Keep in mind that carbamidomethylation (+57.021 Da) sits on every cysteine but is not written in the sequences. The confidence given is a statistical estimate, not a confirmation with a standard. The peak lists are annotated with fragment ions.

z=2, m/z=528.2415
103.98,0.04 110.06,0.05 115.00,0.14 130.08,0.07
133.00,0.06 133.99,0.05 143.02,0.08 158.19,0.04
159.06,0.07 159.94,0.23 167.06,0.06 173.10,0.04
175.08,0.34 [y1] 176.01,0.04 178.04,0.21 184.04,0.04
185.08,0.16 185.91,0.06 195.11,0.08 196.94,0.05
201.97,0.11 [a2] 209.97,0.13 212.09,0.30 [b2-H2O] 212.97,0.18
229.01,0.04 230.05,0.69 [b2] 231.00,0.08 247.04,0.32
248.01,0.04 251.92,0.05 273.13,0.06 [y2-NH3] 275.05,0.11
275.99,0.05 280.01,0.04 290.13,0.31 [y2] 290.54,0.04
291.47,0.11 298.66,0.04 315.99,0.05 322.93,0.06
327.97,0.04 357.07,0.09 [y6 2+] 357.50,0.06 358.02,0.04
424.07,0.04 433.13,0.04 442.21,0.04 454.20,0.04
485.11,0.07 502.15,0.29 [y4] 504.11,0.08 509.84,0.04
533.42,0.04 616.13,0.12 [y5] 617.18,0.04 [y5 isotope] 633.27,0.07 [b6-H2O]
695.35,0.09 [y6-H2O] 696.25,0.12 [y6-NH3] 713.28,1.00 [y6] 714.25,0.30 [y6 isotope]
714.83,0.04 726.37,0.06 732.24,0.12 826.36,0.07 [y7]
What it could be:
1. DNLPNPDDR: high
PTMs: none
Theoretical neutral mass: 1054.4680 Da
Mass error: +0.5 ppm
Intensity explained: 52%
Backbone bonds with an ion: 6 of 8
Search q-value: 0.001
Measured neutral mass: 1054.468 Da
Order taken from the database: D1-N2, P6-D7

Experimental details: The digesting enzyme was trypsin. Fragmentation method: HCD. Fragment masses are of low resolution, good to about 0.5 m/z.